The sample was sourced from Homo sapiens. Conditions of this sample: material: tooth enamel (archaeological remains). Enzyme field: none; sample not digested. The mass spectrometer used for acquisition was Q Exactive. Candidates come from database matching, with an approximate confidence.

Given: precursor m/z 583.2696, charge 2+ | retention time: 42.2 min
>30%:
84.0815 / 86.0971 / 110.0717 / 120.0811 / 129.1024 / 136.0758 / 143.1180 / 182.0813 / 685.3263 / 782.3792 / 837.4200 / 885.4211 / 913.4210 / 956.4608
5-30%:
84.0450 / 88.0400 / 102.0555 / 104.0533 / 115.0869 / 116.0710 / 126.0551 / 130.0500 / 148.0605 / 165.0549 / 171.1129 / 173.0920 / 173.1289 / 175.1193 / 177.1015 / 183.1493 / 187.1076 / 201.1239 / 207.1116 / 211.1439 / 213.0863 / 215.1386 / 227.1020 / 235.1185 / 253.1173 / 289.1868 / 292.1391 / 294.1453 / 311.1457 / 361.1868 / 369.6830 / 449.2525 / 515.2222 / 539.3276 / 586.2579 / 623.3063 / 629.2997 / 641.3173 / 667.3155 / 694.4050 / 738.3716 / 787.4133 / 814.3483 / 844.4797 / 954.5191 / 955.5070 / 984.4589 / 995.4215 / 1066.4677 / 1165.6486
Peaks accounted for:
685.3263 b7
182.0813 y1
885.4211 a9
913.4210 b9
136.0758 imm. Y
956.4608 a10
143.1180 a2
782.3792 b8
104.0533 imm. M
84.0450 imm. E-H2O
171.1129 b2
995.4215 y9
253.1173 y2
102.0555 imm. E
984.4589 b10
667.3155 b7-H2O
88.0400 imm. D
1066.4677 y10
Best match: VAGGREDPMAY
Estimated probability: 99%
Organism: Homo sapiens